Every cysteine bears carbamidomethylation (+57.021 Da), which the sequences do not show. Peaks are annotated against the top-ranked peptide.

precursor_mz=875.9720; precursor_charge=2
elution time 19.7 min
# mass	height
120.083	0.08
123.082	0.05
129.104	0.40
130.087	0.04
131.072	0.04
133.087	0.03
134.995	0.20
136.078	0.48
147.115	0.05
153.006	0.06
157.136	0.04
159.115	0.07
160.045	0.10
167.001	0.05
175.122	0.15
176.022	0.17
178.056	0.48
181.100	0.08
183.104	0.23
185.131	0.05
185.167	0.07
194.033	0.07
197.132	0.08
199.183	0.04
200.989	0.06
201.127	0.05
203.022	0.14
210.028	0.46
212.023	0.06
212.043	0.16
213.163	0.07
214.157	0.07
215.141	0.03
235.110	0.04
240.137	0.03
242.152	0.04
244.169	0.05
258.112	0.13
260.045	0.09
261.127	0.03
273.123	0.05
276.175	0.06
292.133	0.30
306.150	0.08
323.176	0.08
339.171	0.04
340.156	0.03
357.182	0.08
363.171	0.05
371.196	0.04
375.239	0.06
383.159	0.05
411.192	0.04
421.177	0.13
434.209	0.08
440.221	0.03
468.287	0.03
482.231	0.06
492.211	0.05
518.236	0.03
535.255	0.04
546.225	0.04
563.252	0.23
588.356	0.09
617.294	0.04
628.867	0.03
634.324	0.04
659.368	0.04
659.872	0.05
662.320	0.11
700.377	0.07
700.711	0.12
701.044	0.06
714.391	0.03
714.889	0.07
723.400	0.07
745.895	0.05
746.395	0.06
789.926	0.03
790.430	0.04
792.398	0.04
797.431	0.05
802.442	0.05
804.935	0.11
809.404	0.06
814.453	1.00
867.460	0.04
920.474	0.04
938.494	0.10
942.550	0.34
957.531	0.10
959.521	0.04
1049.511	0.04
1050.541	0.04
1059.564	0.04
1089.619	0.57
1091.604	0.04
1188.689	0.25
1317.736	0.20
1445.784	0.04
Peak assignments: y7 (814.45); y9 (1089.62); imm. Y (136.08); y8 (942.55); int. YQ (292.13); y10 (1188.69); b5 (563.25); y11 (1317.74); y1 (175.12); int. QE (258.11); int. YQE (421.18); b6 (662.32); y13²⁺ (804.94); y5 (588.36); imm. F (120.08); b3 (306.15); b4 (434.21); int. QEV (357.18); y6-NH3 (700.38); y12²⁺ (723.40); y12-NH3²⁺ (714.89); y3 (375.24); int. FK (276.18); int. AYQ (363.17); int. SL (201.13); y11²⁺ M+1 (659.87); y7-NH3 (797.43); y12 (1445.78); a6 (634.32); precursor-NH3²⁺ (867.46); b8-NH3 (920.47); a5 (535.26); y11²⁺ (659.37); b5-NH3 (546.23); int. AY (235.11); int. QEV-H2O (339.17); y12-H2O²⁺ (714.39); int. PENV (440.22)
Proposed peptide: AAYQEVFKPENVSLR
Posterior probability: 90%
Modified residues: none | Elemental formula: C79H123N21O24 | Mass error: +14.0 ppm | Bonds covered: 10 of 14 | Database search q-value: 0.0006 | Protein: Nonsense-mediated mRNA decay factor SMG5 (Smg5, Q6ZPY2) | Organism: Mus musculus | Order not shown by the fragments: P9-E10, N11-V12, S13-L14

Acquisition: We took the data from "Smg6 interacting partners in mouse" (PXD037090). organism=Mus musculus. Recorded for this sample: material: testis lysate; treatment: immunoprecipitation with anti-SMG7. Proteins were subjected to digestion with trypsin. Mass spectrometer LTQ Orbitrap Elite, fragmentation HCD.